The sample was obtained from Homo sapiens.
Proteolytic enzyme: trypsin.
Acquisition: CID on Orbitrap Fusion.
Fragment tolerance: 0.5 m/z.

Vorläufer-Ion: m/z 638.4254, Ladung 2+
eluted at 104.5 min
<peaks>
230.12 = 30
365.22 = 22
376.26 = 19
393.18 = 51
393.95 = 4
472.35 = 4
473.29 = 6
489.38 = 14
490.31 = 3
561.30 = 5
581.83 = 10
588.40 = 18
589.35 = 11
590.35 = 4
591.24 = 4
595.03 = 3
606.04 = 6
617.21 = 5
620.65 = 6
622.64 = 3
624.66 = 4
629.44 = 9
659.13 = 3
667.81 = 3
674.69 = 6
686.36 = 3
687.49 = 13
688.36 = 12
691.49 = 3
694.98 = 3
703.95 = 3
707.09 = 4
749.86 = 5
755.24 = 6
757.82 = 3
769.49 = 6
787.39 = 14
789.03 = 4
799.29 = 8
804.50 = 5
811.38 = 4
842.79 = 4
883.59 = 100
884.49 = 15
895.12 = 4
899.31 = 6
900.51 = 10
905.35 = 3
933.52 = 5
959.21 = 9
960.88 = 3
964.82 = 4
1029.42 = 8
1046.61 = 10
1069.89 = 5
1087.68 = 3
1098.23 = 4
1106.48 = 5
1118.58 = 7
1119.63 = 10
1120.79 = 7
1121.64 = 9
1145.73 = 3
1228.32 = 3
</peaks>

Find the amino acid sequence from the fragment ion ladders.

The precursor appears at m/z 638.4254 with charge 2+; its neutral mass is 1274.836 Da.

y series, C-terminal end first, starting from the mass of water plus a proton (19.018):
y1 376.26: +357.24 = K(+229.16)
y2 489.38: +113.12 = L/I
y3 588.40: +99.02 = V
y4 687.49: +99.09 = V
y6 883.59: +196.10 = a gap that fits P + V (order open)
MH+ minus the last y ion: 392.25 = Y with the terminal +229.16

With a proton (1.007) as the starting point, the b ladder from the N-terminus reads:
b1 393.18: +392.17 = Y with the terminal +229.16
b3 589.35: +196.17 = a gap that fits P + V (order open)
b5 787.39: +198.04 = a gap that fits P + T, or V + V (order open)
b6 900.51: +113.12 = L/I
Delta mass, final b ion to full peptide (MH+ minus water): 357.32 = K(+229.16)

Sequence with mass gaps: (tmt)-Y<196.17>VVLK(tmt). Any L could be I.

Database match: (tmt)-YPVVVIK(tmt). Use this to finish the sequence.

PV accounts for the 196.17 gap (calc. 196.121).
Whole peptide: calculated 1274.837 Da, measured 1274.836.

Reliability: 0.99
Explained peaks:
365.22	a1
376.26	y1
393.18	b1
489.38	y2
561.30	a3
588.40	y3
589.35	b3
590.35	b3 13C
629.44	precursor-H2O^2
687.49	y4
787.39	b5
883.59	y6
884.49	y6 13C
900.51	b6